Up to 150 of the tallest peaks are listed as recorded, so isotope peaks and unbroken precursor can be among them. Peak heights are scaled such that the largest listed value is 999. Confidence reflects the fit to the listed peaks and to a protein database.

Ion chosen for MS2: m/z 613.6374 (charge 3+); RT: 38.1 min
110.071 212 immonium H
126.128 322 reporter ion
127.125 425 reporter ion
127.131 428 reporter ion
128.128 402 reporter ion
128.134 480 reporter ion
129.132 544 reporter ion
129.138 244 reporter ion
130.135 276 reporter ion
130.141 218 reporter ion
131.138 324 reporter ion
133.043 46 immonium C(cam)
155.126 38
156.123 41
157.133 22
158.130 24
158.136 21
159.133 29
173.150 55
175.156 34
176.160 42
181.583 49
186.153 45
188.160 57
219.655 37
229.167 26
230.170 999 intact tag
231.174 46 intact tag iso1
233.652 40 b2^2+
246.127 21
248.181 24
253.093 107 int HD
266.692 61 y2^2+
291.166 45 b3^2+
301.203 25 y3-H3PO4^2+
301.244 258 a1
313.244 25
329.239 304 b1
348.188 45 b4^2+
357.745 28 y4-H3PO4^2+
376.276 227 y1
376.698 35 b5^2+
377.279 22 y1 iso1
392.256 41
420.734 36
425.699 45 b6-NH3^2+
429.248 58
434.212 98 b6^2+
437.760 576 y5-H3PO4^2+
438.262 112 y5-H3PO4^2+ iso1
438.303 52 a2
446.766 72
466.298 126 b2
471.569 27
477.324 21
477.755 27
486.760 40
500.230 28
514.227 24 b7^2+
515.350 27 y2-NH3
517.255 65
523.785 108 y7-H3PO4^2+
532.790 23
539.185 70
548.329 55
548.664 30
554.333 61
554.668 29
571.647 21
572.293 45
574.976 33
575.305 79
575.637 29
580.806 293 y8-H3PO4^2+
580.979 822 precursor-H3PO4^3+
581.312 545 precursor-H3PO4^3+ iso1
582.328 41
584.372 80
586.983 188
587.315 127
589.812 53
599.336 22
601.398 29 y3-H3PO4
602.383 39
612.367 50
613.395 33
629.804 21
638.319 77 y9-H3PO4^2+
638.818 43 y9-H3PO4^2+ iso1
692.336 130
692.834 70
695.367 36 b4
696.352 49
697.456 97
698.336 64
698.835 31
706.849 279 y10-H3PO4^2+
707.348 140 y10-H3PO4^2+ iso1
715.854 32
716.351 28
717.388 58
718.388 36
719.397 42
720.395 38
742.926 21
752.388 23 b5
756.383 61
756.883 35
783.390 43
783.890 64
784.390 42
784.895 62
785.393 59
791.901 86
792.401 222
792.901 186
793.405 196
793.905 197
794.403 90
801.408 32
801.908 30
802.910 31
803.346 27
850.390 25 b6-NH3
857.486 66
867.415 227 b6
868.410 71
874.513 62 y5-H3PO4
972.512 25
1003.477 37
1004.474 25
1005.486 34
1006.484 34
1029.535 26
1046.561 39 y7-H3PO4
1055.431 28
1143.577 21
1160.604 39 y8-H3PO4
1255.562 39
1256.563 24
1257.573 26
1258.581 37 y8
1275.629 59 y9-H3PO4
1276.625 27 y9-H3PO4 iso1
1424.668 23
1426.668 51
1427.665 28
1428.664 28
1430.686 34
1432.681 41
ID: [TMT6plex]-VHDNGDC[Carbamidomethyl]LS[Phospho]RK[TMT6plex] (confidence 0.99)
Modified residues: a TMT 6/10/11-plex tag on the N-terminus, carbamidomethylation on C7, phosphorylation on S9 and a TMT 6/10/11-plex tag on K11; Molecular formula: C67[13C]8H126N21[15N]2O26PS; Error: -0.4 ppm; Intensity explained: 67%; Bond coverage: 9 of 10; Precursor neutral mass: 1837.890 Da; Stretches of unproven order: L8-S9

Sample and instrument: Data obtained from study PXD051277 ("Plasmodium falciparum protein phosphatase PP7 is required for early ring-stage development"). The analysed material came from Plasmodium falciparum 3D7. Conditions of this sample: strain: 3D7 DiCre PP7-HA:loxP; material: schizonts (saponin-lysed parasite pellet); medium: RPMI 1640 with Albumax II in human erythrocytes; extract: SMOAC phosphopeptide enrichment, basic reversed-phase fractionation; tmt channels: vehicle (DMSO) vs rapamycin-induced PP7 disruption, 5 each; fraction: fraction 4. Digestion was done with trypsin. The fragmentation method was HCD, and the measurements were made on Orbitrap Eclipse.